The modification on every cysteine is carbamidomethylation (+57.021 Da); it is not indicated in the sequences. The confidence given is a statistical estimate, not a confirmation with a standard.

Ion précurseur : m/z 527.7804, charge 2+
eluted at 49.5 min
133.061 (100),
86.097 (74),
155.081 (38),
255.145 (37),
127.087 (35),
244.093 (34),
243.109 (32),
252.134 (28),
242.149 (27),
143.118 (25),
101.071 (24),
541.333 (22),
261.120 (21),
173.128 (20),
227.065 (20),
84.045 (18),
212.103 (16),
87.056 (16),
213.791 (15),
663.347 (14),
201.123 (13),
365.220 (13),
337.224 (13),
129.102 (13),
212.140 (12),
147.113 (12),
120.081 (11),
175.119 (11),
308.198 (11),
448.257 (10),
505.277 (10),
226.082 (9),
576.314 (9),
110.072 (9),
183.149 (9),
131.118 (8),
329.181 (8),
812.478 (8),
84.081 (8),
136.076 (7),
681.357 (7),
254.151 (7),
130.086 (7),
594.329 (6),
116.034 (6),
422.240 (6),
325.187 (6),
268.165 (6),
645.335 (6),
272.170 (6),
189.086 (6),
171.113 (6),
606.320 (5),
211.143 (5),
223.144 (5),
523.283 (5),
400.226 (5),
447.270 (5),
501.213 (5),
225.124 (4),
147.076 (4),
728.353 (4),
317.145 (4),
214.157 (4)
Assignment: GPPLGTASLQN
Probability correct: 0.99
PTMs: none
Theoretical neutral mass: 1053.5455 Da
Intensity explained: 68%
Backbone bonds with an ion: 9 of 10
Species: Mus musculus
Observed mass: 1053.546 Da
Order taken from the database: G1-P2
Peak identities: [(84.045, "immonium Q-NH3"), (86.097, "immonium L/I"), (87.056, "immonium N"), (101.071, "immonium Q"), (116.034, "y1-NH3"), (127.087, "a2"), (133.061, "y1"), (143.118, "int(LG-CO)"), (155.081, "b2"), (171.113, "int(LG)"), (173.128, "int(SL-CO)"), (183.149, "int(PL-CO)"), (201.123, "int(SL)"), (211.143, "int(PL)"), (214.157, "int(LQ-CO)"), (242.149, "int(LQ)"), (243.109, "y2-H2O"), (244.093, "y2-NH3"), (252.134, "b3"), (261.120, "y2"), (268.165, "int(PLG)"), (308.198, "int(PPL)"), (317.145, "int(GTAS)"), (329.181, "int(SLQ)"), (337.224, "a4"), (365.220, "b4"), (422.240, "b5"), (505.277, "b6-H2O"), (523.283, "b6"), (576.314, "b7-H2O"), (594.329, "b7"), (663.347, "b8-H2O"), (681.357, "b8")]

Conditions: The study's record names Bos taurus and Mus musculus. Sample details: material: retina serial section; section number: 4. Digestion protease: trypsin. Recorded with HCD fragmentation (instrument: Q Exactive HF).